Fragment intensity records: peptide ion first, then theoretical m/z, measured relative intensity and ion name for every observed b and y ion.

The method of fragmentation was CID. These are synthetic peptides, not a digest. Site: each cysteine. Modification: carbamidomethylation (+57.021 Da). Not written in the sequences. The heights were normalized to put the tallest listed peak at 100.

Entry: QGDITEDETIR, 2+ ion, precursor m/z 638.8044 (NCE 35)
863.411:100 [y7]
762.363:55 [y6]
633.320:24 [y5]
518.293:20 [y4]
389.251:14 [y3]
976.495:10 [y8]
301.114:7 [b3]
414.198:7 [b4]
1091.521:6 [y9]
288.203:5 [y2]
759.316:3 [b7]
515.246:3 [b5]
546.264:2 [y9 2+]
488.751:2 [y8 2+]
1148.543:2 [y10]
432.209:1 [y7 2+]
574.775:1 [y10 2+]
888.358:1 [b8]
1102.490:1 [b10]
989.406:1 [b9]
186.087:1 [b2]
644.289:1 [b6]
317.164:1 [y5 2+]
175.119:1 [y1]

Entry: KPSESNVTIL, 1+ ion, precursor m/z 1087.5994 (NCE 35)
956.505:100 [b9]
742.373:36 [b7]
843.421:22 [b8]
959.504:4 [y9]
643.305:3 [b6]
529.262:3 [b5]
862.452:2 [y8]
442.230:2 [b4]
775.420:2 [y7]
313.187:1 [b3]
559.345:1 [y5]
646.377:1 [y6]
445.302:1 [y4]
346.234:1 [y3]

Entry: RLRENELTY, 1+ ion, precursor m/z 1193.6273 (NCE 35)
911.506:100 [b7]
1012.553:65 [b8]
798.422:42 [b6]
639.298:19 [y5]
525.255:4 [y4]
768.341:2 [y6]

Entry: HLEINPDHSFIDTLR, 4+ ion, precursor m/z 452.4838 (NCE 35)
600.804:100 [y10 2+]
400.872:33 [y10 3+]
595.783:27 [b10 2+]
493.277:19 [b4]
504.278:15 [y4]
380.193:14 [b3]
304.164:12 [b5 2+]
607.320:9 [b5]
438.886:9 [y11 3+]
389.251:7 [y3]
435.219:6 [b11 3+]
652.325:6 [b11 2+]
426.235:4 [y7 2+]
247.142:4 [b4 2+]
288.203:3 [y2]
252.642:3 [y4 2+]
251.150:3 [b2]
476.581:2 [y12 3+]
709.839:2 [b12 2+]
473.561:2 [b12 3+]
657.826:2 [y11 2+]
382.719:1 [y6 2+]
397.524:1 [b10 3+]
552.278:1 [y9 2+]
507.244:1 [b13 3+]
557.290:1 [y14 3+]
617.362:1 [y5]
195.129:1 [y3 2+]
309.184:1 [y5 2+]
410.203:1 [b7 2+]
352.690:1 [b6 2+]
760.362:1 [b13 2+]
175.119:1 [y1]
478.733:1 [b8 2+]
704.373:1 [b6]
522.249:1 [b9 2+]
330.179:1 [y8 3+]
851.462:1 [y7]
819.400:1 [b7]
190.600:1 [b3 2+]
144.605:1 [y2 2+]
319.491:1 [b8 3+]
835.431:1 [y14 2+]
1103.548:1 [y9]
988.521:1 [y8]

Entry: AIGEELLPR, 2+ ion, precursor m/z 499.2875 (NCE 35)
813.446:100 [y7]
272.172:48 [y2]
726.403:36 [b7]
385.256:32 [y3]
627.382:25 [y5]
613.319:24 [b6]
185.128:15 [b2]
371.193:9 [b4]
463.769:7 [y8 2+]
756.425:5 [y6]
407.227:3 [y7 2+]
242.150:3 [b3]
175.119:3 [y1]
823.456:1 [b8]
314.195:1 [y5 2+]
378.716:1 [y6 2+]
926.531:1 [y8]

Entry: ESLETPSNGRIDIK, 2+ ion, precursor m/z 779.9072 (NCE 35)
1299.618:100 [b12]
999.558:99 [y9]
715.386:99 [y13 2+]
706.854:47 [b13 2+]
536.257:47 [b10 2+]
615.328:42 [y11 2+]
260.197:41 [y2]
744.341:39 [b7]
657.309:35 [b6]
1100.606:32 [y10]
488.308:28 [y4]
701.430:24 [y6]
500.283:24 [y9 2+]
650.312:23 [b12 2+]
671.870:22 [y12 2+]
560.256:21 [b5]
1412.702:20 [b13]
550.807:18 [y10 2+]
1184.591:13 [b11]
902.505:12 [y8]
858.384:11 [b8]
375.224:10 [y3]
1229.648:10 [y11]
459.209:9 [b4]
1071.506:9 [b10]
644.409:9 [y5]
330.166:8 [b3]
408.240:8 [y7 2+]
915.405:7 [b9]
1429.765:6 [y13]
815.473:6 [y7]
1342.733:1 [y12]

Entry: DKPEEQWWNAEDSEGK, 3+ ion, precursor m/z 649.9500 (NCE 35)
852.860:100 [y14 2+]
849.358:99 [y8]
735.316:72 [y7]
664.278:57 [y6]
913.405:43 [b7]
607.267:42 [b9 2+]
550.246:37 [b8 2+]
518.223:32 [y9 2+]
611.262:27 [y10 2+]
535.236:23 [y5]
901.369:23 [b15 2+]
1035.438:21 [y9]
727.326:20 [b6]
599.267:19 [b5]
204.134:18 [y2]
642.786:16 [b10 2+]
425.183:16 [y8 2+]
1099.484:14 [b8]
764.821:13 [b12 2+]
872.858:13 [b14 2+]
420.209:11 [y4]
457.206:11 [b7 2+]
244.129:9 [b2]
707.307:9 [b11 2+]
675.291:8 [y11 2+]
470.225:7 [b4]
808.337:5 [b13 2+]
739.813:5 [y12 2+]
333.177:4 [y3]
1221.517:3 [y10]
364.167:3 [b6 2+]
368.161:3 [y7 2+]
1213.527:2 [b9]
332.643:2 [y6 2+]
916.908:1 [y15 2+]
341.182:1 [b3]
300.137:1 [b5 2+]
235.616:1 [b4 2+]
1615.666:1 [b13]
1284.564:1 [b10]
1349.576:1 [y11]
804.334:1 [y13 2+]
268.122:1 [y5 2+]
210.608:1 [y4 2+]

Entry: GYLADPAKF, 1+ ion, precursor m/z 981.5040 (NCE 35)
462.271:100 [y4]
688.330:35 [b7]
816.425:21 [b8]
577.298:12 [y5]
761.419:11 [y7]
648.335:8 [y6]
617.293:7 [b6]
520.240:6 [b5]
294.181:4 [y2]
365.218:3 [y3]
334.176:2 [b3]
405.213:1 [b4]
924.483:1 [y8]

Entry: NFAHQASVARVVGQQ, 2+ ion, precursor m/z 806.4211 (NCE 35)
733.387:100 [b14 2+]
640.347:85 [y12 2+]
640.847:85 [b12 2+]
1014.569:58 [y10]
1142.628:42 [y11]
943.532:38 [y9]
1280.686:38 [b12]
669.310:33 [b6]
669.357:33 [b13 2+]
757.432:30 [y7]
591.312:26 [b11 2+]
598.273:23 [b5]
1181.617:20 [b11]
675.865:20 [y13 2+]
686.394:18 [y6]
756.342:15 [b7]
1279.687:15 [y12]
926.448:14 [b9]
856.500:14 [y8]
470.215:13 [b4]
1082.549:11 [b10]
749.400:10 [y14 2+]
855.411:9 [b8]
1337.707:8 [b13]
541.778:8 [b10 2+]
332.156:7 [y3]
431.225:5 [y4]
333.156:5 [b3]
1350.724:4 [y13]
1465.766:3 [b14]
530.293:3 [y5]
262.119:3 [b2]
275.135:1 [y2]
571.817:1 [y11 2+]
472.270:1 [y9 2+]
378.675:1 [b7 2+]
379.219:1 [y7 2+]
428.209:1 [b8 2+]

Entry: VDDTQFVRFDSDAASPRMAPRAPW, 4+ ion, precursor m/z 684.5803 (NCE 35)
879.415:100 [y23 3+]
769.048:42 [y20 3+]
726.362:38 [y19 3+]
756.872:21 [y14 2+]
713.318:14 [b12 2+]
713.356:14 [y13 2+]
887.920:11 [y16 2+]
655.804:11 [b11 2+]
655.843:11 [y12 2+]
620.324:9 [y11 2+]
814.386:8 [y15 2+]
612.288:7 [b10 2+]
805.373:6 [b7]
626.341:5 [y5]
677.339:5 [y18 3+]
481.241:4 [b8 2+]
559.236:3 [b5]
215.103:3 [b2]
541.290:3 [y9 2+]
431.177:3 [b4]
706.304:2 [b6]
584.806:2 [y10 2+]
330.130:2 [b3]
788.378:2 [b21 3+]
784.355:1 [b14 2+]
748.836:1 [b13 2+]
636.634:1 [b17 3+]
592.283:1 [y16 3+]
961.474:1 [b8]
844.408:1 [b23 3+]
554.775:1 [b9 2+]
543.260:1 [y15 3+]
827.871:1 [b15 2+]
828.419:1 [y7]
504.917:1 [y14 3+]
812.057:1 [b22 3+]
302.150:1 [y2]
697.378:1 [y6]
1108.542:1 [b9]
475.907:1 [y13 3+]
349.193:1 [y6 2+]
1223.569:1 [b10]
529.288:1 [y4]
954.448:1 [b17 2+]
736.344:1 [b20 3+]
1055.487:1 [b19 2+]
328.845:1 [y8 3+]
965.971:1 [y17 2+]
361.196:1 [y9 3+]
1015.505:1 [y18 2+]
1081.572:1 [y9]
205.097:1 [y1]
373.187:1 [y3]
1019.968:1 [b18 2+]

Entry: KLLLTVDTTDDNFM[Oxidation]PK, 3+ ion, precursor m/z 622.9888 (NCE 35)
812.400:100 [b14 2+]
882.366:55 [y7]
244.166:41 [y2]
391.201:36 [y3]
538.269:33 [y4]
668.471:30 [b6]
608.327:29 [b11 2+]
492.211:29 [y8 2+]
767.339:28 [y6]
468.354:25 [b4]
665.348:23 [b12 2+]
884.545:21 [b8]
542.734:19 [y9 2+]
738.883:19 [b13 2+]
441.687:19 [y7 2+]
783.497:18 [b7]
569.402:18 [b5]
442.776:17 [b8 2+]
700.306:17 [y12 2+]
550.814:17 [b10 2+]
652.312:16 [y5]
813.390:16 [y14 2+]
600.248:15 [y10 2+]
983.414:13 [y8]
985.593:11 [b9]
392.252:10 [b7 2+]
756.848:9 [y13 2+]
493.300:9 [b9 2+]
355.270:9 [b3]
860.927:8 [b15 2+]
869.932:6 [y15 2+]
649.782:6 [y11 2+]
1100.620:4 [b10]
326.660:4 [y5 2+]
242.186:3 [b2]
384.173:3 [y6 2+]
1084.462:3 [y9]
1199.489:2 [y10]
1215.647:2 [b11]
285.205:1 [b5 2+]
1329.690:1 [b12]
1399.605:1 [y12]
1298.557:1 [y11]
196.104:1 [y3 2+]
178.139:1 [b3 2+]

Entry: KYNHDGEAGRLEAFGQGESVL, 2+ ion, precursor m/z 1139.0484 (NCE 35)
1073.501:100 [b20 2+]
1619.802:66 [y16]
980.451:51 [b18 2+]
658.294:41 [b5]
1075.001:34 [y20 2+]
887.419:26 [b16 2+]
1023.967:25 [b19 2+]
1370.645:23 [b12]
1433.738:20 [y14]
1588.750:15 [b14]
972.417:13 [b9]
1441.682:12 [b13]
993.469:12 [y19 2+]
1362.701:12 [y13]
915.396:11 [b8]
915.930:11 [b17 2+]
1734.829:11 [y17]
907.452:10 [y9]
844.358:10 [b7]
936.448:7 [y18 2+]
543.267:7 [b4]
823.390:6 [b15 2+]
1241.602:6 [b11]
1871.888:5 [y18]
689.346:5 [y7]
836.415:4 [y8]
1645.772:3 [b15]
1305.680:3 [y12]
1128.518:2 [b10]
1562.781:2 [y15]
406.208:2 [b3]
794.879:2 [b14 2+]
1036.495:1 [y10]
632.325:1 [y6]
721.345:1 [b13 2+]
1773.830:1 [b16]
715.316:1 [b6]
810.405:1 [y16 2+]
1985.931:1 [y19]
717.373:1 [y14 2+]
1149.579:1 [y11]
653.344:1 [y12 2+]
504.266:1 [y5]
447.245:1 [y4]
1959.894:1 [b18]
1830.852:1 [b17]
621.305:1 [b11 2+]
564.763:1 [b10 2+]